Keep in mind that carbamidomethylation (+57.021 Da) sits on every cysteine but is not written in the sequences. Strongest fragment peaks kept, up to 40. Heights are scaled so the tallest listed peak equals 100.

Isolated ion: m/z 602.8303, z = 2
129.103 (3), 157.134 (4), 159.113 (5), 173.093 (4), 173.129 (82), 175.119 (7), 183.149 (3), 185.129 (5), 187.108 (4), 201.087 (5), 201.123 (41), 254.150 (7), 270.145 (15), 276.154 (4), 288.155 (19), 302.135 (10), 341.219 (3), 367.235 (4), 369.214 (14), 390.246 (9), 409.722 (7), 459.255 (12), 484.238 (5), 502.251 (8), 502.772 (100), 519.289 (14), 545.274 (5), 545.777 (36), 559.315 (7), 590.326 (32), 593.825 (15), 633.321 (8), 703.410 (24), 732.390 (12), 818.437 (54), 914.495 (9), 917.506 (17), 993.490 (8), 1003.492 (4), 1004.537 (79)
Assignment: SISVDLAESKR, 99%
Cleavages seen: 9 of 10
Precursor neutral mass: 1203.646 Da
Peak identities:
129.103 3 none
157.134 4 internal-LA-CO
159.113 5 internal-SV-CO
173.093 4 internal-AE-CO
173.129 82 a2
175.119 7 y1
183.149 3 none
185.129 5 internal-LA
187.108 4 internal-SV
201.087 5 internal-AE
201.123 41 b2
254.150 7 none
270.145 15 b3-H2O
276.154 4 none
288.155 19 b3
302.135 10 internal-SVD
341.219 3 none
367.235 4 none
369.214 14 b4-H2O
390.246 9 y3
409.722 7 y7 2+
459.255 12 y8 2+
484.238 5 b5-H2O
502.251 8 b5
502.772 100 y9 2+
519.289 14 y4
545.274 5 none
545.777 36 none
559.315 7 y10 2+
590.326 32 y5
593.825 15 precursor-H2O 2+
633.321 8 none
703.410 24 y6
732.390 12 none
818.437 54 y7
914.495 9 none
917.506 17 y8
993.490 8 none
1003.492 4 none
1004.537 79 y9

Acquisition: Sample details: run type: standard. Fragmentation was done with HCD. The sample consists of synthetic peptides.